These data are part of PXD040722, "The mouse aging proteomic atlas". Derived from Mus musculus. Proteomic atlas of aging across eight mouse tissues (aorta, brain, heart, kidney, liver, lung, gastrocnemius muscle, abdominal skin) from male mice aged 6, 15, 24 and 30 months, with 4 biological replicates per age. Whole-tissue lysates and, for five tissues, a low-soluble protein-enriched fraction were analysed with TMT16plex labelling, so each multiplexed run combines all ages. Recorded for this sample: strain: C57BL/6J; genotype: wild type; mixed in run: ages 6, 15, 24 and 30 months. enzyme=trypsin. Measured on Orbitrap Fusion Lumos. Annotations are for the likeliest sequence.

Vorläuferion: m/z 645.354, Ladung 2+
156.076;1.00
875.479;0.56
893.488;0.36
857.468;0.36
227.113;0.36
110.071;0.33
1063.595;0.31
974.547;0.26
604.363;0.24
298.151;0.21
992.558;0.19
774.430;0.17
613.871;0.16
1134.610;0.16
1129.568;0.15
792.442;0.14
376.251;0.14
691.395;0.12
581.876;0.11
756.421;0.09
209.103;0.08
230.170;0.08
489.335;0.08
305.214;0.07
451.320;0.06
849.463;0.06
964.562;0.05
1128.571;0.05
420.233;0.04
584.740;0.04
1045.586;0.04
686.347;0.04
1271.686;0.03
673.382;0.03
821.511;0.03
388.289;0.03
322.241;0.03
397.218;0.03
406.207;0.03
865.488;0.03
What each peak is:
y1 +H 156.076
y2 +A 227.113
y3 +A 298.151
y4 +V 397.218
y7 +STT 686.347
b1 +[+304.2071]-A 376.251
b2 +L 489.335
b3 +D 604.363
b4 +S 691.395
b5 +T 792.442
b6 +T 893.488
b7 +V 992.558
b8 +A 1063.595
y2-H2O 209.103
b4-H2O 673.382
b5-H2O 774.430
b6-H2O 875.479
b7-H2O 974.547
b8-H2O 1045.586
a6 865.488
a7 964.562
immonium H 110.071
whole tag 305.214
Best candidate: [+304.2071]-ALDSTTVAAH (99%)
Matched intensity: 76% | Source protein: Cysteine and glycine-rich protein 3 (Csrp3, P50462) | Peptide ends: one end was not made by the enzyme